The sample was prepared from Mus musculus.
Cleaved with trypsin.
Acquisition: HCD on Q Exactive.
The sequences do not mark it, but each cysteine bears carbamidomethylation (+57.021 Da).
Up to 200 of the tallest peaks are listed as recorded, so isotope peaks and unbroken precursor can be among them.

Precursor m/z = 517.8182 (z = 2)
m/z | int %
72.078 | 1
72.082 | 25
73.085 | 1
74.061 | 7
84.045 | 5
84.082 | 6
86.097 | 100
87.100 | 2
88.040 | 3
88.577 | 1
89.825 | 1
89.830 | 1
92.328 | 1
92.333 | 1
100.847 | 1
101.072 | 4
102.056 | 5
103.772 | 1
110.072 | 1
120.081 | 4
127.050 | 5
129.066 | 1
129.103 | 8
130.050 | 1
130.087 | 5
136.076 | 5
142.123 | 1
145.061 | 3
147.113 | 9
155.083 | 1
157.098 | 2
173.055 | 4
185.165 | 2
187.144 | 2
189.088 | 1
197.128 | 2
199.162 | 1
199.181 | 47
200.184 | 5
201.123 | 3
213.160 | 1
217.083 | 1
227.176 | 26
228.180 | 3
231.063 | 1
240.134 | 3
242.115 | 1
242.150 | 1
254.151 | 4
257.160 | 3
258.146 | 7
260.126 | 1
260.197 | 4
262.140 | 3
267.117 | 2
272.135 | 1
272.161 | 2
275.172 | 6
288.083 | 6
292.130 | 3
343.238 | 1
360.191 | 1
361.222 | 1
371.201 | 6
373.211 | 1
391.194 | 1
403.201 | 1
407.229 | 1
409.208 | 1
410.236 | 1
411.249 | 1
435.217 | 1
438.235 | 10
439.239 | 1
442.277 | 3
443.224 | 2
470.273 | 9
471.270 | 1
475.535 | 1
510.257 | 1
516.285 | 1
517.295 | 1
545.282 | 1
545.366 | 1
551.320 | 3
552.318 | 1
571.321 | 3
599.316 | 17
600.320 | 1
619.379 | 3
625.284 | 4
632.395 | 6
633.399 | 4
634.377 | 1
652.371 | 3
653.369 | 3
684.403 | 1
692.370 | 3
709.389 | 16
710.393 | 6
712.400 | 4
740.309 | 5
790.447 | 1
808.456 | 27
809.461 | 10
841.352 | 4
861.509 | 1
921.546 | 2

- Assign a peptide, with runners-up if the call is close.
  LLVGTLYQK
Estimated confidence: 99%

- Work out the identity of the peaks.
  imm(V)	72.08
imm(V) iso1	73.09
imm(T)	74.06
imm(Q-NH3)	84.05
imm(K-NH3)	84.08
imm(L/I)	86.10
imm(L/I) iso1	87.10
imm(Q)	101.07
y1-H2O	129.10
y1-NH3	130.09
imm(Y)	136.08
y1	147.11
int VG	157.10
int LV-CO	185.17
a2	199.18
a2 iso1	200.18
int LV	213.16
b2	227.18
b2 iso1	228.18
int GTL-H2O	254.15
y2-H2O	257.16
y2-NH3	258.15
int GTL	272.16
y2	275.17
int YQ	292.13
y3	438.24
y3 iso1	439.24
y4	551.32
y4 iso1	552.32
y5	652.37
y6-NH3	692.37
y6	709.39
y6 iso1	710.39
y7-H2O	790.45
y7	808.46
y7 iso1	809.46
y8	921.55